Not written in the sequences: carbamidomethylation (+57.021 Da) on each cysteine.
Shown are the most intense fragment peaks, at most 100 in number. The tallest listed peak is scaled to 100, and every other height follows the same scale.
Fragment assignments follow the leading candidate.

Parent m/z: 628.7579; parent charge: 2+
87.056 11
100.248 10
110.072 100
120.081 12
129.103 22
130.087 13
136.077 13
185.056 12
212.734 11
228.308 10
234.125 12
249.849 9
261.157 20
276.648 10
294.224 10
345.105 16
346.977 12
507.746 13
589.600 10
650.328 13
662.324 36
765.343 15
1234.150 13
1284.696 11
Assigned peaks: 261.157 y2 +NK, 650.328 y5 +EM(ox)I, 765.343 y6 +D, 345.105 b3 +DDN, 129.103 y1-H2O, 130.087 y1-NH3, 87.056 imm N, 120.081 imm F
Candidates, best first:
1. DDNFDEM(ox)INK (90%)
Mods: oxidation on M7
Chemical formula: C51H77N13O22S
Intensity explained: 29%
Backbone bonds with an ion: 4 of 9
Measured neutral mass: 1255.501 Da
Stretches of unproven order: D1-N3, E6-I8, N9-K10

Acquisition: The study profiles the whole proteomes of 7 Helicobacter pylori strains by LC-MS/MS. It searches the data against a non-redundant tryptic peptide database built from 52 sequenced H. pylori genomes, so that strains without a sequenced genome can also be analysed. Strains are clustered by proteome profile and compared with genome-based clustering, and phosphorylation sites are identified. Experimental condition: organism: Helicobacter pylori. Digestion was done with trypsin.